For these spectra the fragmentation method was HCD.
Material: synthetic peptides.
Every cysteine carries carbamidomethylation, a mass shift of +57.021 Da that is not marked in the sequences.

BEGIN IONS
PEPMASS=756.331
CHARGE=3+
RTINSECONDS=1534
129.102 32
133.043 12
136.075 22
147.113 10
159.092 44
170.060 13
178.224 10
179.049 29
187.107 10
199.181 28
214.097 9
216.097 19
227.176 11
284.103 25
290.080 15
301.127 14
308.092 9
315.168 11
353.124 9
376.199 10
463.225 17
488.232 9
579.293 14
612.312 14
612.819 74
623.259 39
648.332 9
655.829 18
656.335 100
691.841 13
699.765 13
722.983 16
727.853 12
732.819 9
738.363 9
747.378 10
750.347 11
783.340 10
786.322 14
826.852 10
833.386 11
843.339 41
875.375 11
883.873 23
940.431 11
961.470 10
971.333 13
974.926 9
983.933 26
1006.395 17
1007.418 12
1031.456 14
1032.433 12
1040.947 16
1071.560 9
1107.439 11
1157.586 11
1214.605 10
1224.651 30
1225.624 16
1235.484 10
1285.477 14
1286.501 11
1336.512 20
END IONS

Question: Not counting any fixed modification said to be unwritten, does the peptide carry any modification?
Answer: No reportable modification.

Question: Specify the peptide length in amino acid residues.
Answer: It contains 20 residues.

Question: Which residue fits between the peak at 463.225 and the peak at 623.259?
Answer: Gap 160.034: cysteine (C) with carbamidomethylation, residue mass 160.031.

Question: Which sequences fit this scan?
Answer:
* WNSINSTKTNDYGYCSGGSR | 99%

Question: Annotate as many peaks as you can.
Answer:
imm. C(cam) 133.04
imm. Y 136.08
imm. W 159.09
b2-NH3 284.10
b2 301.13
NSI internal 315.17
y4 376.20
y5 463.23
y6 623.26
y13^2+ 732.82
y14^2+ 783.34
y7 786.32
y15^2+ 826.85
y8 843.34
y16-NH3^2+ 875.38
y16^2+ 883.87
y17^2+ 940.43
b17^2+ 974.93
y18^2+ 983.93
y9 1006.40
y19-NH3^2+ 1032.43
y19^2+ 1040.95
y11 1235.48
y12 1336.51

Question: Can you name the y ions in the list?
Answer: y4, y5, y6, y7, y8, y9, y11, y12, y13, y14, y15, y16, y17, y18 and y19.

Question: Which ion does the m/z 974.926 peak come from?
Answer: The peak at m/z 974.926 comes from b17^2+, that is, the first 17 residues (WNSINSTKTNDYGYCSG), charge 2+.

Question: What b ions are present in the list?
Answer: b2 and b17.